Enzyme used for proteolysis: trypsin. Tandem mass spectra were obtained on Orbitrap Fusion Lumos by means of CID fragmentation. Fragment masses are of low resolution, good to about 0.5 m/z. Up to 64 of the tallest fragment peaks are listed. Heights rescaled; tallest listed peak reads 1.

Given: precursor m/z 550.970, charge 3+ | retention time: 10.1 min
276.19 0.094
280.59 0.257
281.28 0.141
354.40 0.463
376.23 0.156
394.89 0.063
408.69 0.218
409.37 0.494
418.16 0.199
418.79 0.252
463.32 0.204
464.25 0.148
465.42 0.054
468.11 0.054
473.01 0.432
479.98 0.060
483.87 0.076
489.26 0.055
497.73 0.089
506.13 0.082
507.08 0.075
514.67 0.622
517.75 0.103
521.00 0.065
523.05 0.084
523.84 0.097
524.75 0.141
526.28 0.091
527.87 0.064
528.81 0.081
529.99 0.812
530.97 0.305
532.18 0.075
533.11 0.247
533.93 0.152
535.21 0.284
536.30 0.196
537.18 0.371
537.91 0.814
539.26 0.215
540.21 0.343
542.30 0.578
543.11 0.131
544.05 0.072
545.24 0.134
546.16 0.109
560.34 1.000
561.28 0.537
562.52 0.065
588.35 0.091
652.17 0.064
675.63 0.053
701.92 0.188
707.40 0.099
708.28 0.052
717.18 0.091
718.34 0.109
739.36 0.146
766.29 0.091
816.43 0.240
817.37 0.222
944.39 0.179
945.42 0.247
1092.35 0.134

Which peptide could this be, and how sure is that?
[TMT6plex]-MLQDVQM[Oxidation]PSK[TMT6plex] 0.99

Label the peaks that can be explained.
- 376.23: y1
- 463.32: y2
- 560.34: y3
- 707.40: y4
- 354.40: y4²⁺
- 418.16: y5²⁺
- 468.11: y6²⁺
- 717.18: b4
- 816.43: b5
- 408.69: b5²⁺
- 944.39: b6
- 473.01: b6²⁺
- 537.18: b7-H2O²⁺
- 545.24: precursor-H2O³⁺
- 708.28: y4 13C